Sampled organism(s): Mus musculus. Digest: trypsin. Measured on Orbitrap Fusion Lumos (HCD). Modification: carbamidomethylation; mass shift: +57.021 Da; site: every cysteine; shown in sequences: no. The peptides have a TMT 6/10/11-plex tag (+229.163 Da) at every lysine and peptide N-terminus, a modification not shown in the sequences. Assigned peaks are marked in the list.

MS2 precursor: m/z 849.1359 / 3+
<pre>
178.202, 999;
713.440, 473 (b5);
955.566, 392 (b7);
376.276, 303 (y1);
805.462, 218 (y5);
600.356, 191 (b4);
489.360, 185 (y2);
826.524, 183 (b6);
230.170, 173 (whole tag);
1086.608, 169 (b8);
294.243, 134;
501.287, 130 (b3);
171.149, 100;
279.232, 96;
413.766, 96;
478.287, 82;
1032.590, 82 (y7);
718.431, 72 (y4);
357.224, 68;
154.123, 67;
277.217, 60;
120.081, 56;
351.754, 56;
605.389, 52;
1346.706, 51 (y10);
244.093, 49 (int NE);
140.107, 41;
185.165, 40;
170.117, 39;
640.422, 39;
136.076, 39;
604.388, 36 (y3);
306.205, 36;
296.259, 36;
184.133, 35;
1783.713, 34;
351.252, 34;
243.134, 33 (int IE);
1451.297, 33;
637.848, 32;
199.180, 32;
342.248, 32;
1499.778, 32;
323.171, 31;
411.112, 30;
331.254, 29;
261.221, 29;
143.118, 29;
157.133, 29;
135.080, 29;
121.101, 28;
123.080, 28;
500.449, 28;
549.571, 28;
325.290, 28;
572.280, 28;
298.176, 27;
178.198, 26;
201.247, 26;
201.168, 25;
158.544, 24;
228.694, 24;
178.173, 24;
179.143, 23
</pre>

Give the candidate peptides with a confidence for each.
1) GVDVIIEMLANENLSNDLK, high, 99%

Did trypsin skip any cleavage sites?
No site was missed.